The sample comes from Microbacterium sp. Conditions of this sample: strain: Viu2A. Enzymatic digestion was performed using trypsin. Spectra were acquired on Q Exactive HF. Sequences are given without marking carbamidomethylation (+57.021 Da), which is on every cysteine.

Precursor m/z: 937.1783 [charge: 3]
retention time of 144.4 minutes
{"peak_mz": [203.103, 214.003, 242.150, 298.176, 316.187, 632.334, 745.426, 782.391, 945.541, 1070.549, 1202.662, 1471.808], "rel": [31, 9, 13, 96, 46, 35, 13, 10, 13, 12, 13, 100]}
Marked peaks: 203.103 b2+, 242.150 internal LQ, 298.176 b3-H2O+, 316.187 b3+, 632.334 y6+, 745.426 y7+, 945.541 y9+, 1070.549 y21++, 1202.662 y12+, 1471.808 y15+
Top hit: TTLLQLADTLMHPTAGTVTVLGETLGR, probable, 90%
PTMs: none | Explained intensity: 95% | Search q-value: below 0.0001 | Neutral mass: 2808.513 Da